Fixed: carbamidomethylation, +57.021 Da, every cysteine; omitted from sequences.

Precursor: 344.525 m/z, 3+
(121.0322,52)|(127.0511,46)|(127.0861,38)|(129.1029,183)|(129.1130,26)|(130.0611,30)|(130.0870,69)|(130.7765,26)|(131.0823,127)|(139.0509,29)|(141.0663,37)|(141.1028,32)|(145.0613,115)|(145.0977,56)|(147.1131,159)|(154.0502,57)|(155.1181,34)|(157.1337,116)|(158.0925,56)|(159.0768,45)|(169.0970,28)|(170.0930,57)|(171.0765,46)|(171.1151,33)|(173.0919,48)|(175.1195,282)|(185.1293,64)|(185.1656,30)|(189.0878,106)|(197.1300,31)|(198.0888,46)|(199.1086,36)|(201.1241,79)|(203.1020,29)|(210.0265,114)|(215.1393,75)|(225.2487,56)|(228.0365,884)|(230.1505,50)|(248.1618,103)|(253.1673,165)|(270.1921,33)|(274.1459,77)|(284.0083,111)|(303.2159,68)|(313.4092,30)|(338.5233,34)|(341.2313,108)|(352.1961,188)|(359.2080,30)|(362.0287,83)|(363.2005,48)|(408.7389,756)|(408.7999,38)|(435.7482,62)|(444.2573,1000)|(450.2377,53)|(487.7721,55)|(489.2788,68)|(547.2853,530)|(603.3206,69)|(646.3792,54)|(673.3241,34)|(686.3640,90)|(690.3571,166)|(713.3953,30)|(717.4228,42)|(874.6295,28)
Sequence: GSALRPSTSR
Match probability: 99%
Other candidates: none found
Modified residues: none
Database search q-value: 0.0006
Organism: Homo sapiens
Precursor neutral mass: 1030.553 Da
Peptide ends: one end was not made by the enzyme
Order not fixed by the main ion series: P6-S7, T8-S9
Labelled peaks: 127.0511 -> b2-H2O, 129.1130 -> immonium R, 131.0823 -> internal SA-CO, 141.0663 -> internal SA-H2O, 145.0613 -> b2, 157.1337 -> internal AL-CO, 158.0925 -> y1-NH3, 159.0768 -> internal SA, 171.0765 -> internal ST-H2O, 175.1195 -> y1, 185.1293 -> internal AL, 189.0878 -> internal ST, 198.0888 -> b3-H2O, 270.1921 -> internal LR, 274.1459 -> y5^2, 338.5233 -> parent-H2O^3, 341.2313 -> internal ALR, 352.1961 -> y6^2, 363.2005 -> y3, 408.7389 -> y7^2, 435.7482 -> y8-NH3^2, 444.2573 -> y8^2, 487.7721 -> y9^2, 547.2853 -> y5, 686.3640 -> y6-NH3

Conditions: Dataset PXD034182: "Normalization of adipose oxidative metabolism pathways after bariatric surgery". Origin (species): Homo sapiens. The sample: material: subcutaneous abdominal adipose tissue; clinical group: morbid obesity; time: baseline (at surgery). Digestion protease: trypsin. Tandem mass spectra were obtained on Q Exactive HF by means of HCD fragmentation.